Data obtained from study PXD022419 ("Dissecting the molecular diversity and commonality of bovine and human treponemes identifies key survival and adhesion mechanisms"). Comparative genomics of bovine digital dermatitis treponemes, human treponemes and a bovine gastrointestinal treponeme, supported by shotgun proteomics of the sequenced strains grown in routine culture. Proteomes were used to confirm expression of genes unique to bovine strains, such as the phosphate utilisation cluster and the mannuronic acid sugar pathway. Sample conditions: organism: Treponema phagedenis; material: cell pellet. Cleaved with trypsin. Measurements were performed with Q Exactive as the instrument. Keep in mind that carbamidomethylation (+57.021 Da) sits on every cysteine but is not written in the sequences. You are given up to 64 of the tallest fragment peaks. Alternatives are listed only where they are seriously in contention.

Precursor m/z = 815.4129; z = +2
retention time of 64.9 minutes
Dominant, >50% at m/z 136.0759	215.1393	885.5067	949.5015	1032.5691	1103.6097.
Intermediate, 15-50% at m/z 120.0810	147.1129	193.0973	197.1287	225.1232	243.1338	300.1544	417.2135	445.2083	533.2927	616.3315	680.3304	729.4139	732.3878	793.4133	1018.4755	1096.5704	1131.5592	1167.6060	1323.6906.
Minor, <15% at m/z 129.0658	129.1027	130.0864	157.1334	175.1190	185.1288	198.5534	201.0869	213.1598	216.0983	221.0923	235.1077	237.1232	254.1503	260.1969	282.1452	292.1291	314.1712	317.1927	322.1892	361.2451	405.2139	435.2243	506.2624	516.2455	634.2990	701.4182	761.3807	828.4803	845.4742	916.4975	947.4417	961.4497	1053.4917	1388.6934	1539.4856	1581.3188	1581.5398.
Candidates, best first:
  EIGYAFGVLM(ox)GDTLK [0.99]
PTMs: oxidation on M10; Monoisotopic mass: 1628.8120 Da; Neutral mass: 1628.811 Da; Order not fixed by the main ion series: E1-I2, G7-V8, G11-D12
Assigned peaks: y1 at 147.1129 | y2 at 260.1969 | y3 at 361.2451 | y5 at 533.2927 | y6 at 680.3304 | y7 at 793.4133 | y9 at 949.5015 | y10 at 1096.5704 | y11 at 1167.6060 | b2 at 243.1338 | b3 at 300.1544 | y1-H2O at 129.1027 | y1-NH3 at 130.0864 | y6-CH4SO at 616.3315 | y7-CH4SO at 729.4139 | y8-CH4SO at 828.4803 | y9-CH4SO at 885.5067 | y10-CH4SO at 1032.5691 | y11-CH4SO at 1103.6097 | y13-CH4SO at 1323.6906 | b2-H2O at 225.1232 | b3-H2O at 282.1452 | b4-H2O at 445.2083 | b5-H2O at 516.2455 | a2 at 215.1393 | int GY-CO at 193.0973 | int VL at 213.1598 | int GY at 221.0923 | int YA at 235.1077 | int GYA at 292.1291 | int IGYA at 405.2139 | int GVLM(ox) at 417.2135 | imm(F) at 120.0810 | imm(Y) at 136.0759